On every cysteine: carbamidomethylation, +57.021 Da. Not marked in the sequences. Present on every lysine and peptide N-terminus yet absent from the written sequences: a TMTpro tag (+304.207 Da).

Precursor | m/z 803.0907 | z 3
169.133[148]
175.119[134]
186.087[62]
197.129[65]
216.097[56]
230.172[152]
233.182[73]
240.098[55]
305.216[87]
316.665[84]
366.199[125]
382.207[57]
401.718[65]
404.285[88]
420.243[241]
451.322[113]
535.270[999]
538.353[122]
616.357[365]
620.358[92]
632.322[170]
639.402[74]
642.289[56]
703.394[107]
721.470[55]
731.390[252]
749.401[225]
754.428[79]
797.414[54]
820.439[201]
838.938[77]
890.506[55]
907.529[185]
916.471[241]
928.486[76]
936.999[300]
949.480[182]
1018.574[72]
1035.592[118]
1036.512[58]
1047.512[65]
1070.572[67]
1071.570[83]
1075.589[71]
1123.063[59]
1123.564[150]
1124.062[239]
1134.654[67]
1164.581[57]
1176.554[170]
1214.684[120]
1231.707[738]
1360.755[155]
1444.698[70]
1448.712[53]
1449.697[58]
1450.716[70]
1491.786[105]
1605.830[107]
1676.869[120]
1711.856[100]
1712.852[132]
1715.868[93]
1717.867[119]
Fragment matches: y1 at 175.119, y3 at 721.470, y5 at 907.529, y6 at 1035.592, y7 at 1134.654, y8 at 1231.707, y8^2+ at 616.357, y9 at 1360.755, y10 at 1491.786, y11 at 1605.830, y12 at 1676.869, y12^2+ at 838.938, y14^2+ at 936.999, b1 at 420.243, b2 at 535.270, b3 at 632.322, b4 at 731.390, b6 at 916.471, b7 at 1047.512, b8 at 1176.554, y5-NH3 at 890.506, y6-NH3 at 1018.574, y8-NH3 at 1214.684, y14-NH3^2+ at 928.486, a4 at 703.394, precursor-NH3^3+ at 797.414, int(PV-CO) at 169.133, int(AN) at 186.087, int(PV) at 197.129, int(PVAN) at 382.207, int(PVANME) at 642.289, intact tag at 305.216
First choice: DDPVANMEPVQGENKR (confidence 0.99)
Elemental formula: C89[13C]14H169N25[15N]4O34S
Mass error: +1.8 ppm
Explained intensity: 63%
Cleavages seen: 13 of 15
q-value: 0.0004
Neutral mass: 2406.250 Da
Residues whose order the peaks leave open: G12-E13, N14-K15

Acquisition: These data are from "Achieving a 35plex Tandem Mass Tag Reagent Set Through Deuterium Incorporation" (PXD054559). Organism(s): Homo sapiens. Sample details: material: cells. The protease used was trypsin. Frag. method: HCD.